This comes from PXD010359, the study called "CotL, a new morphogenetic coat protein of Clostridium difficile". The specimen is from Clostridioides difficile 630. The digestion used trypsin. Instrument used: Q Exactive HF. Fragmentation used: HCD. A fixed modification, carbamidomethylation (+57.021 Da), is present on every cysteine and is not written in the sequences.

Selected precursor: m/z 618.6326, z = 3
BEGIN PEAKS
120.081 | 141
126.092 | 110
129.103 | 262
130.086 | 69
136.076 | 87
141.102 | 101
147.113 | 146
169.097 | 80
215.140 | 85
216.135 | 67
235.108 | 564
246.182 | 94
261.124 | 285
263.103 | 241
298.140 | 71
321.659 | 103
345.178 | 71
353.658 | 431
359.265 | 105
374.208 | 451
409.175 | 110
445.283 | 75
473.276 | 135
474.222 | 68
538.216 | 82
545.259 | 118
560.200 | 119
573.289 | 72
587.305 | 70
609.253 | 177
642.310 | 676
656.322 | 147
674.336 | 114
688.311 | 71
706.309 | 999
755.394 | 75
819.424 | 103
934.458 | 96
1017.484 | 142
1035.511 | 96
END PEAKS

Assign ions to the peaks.
y1 +K: 147.113
y3 +M(ox)D: 409.175
y4 +E: 538.216
y5 +A: 609.253
y6 +P: 706.309
y6^2: 353.658
b2 +DF: 263.103
b7: 819.424
b8 +D: 934.458
b9 +T: 1035.511
y1-18: 129.103
y1-17: 130.086
y3-64: 345.178
y4-64: 474.222
y5-64: 545.259
y6-64: 642.310
y6-64^2: 321.659
y7-64: 755.394
b9-18: 1017.484
a2: 235.108
internal PA-28: 141.102
internal PA: 169.097
internal TL: 215.140
internal SK: 216.135
internal PAE: 298.140
internal PAEM(ox)D: 560.200
imm(F): 120.081

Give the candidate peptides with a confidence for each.
DFVSKELDTLPAEM(ox)DK
Match confidence: very strong, 99%
Could also be: none found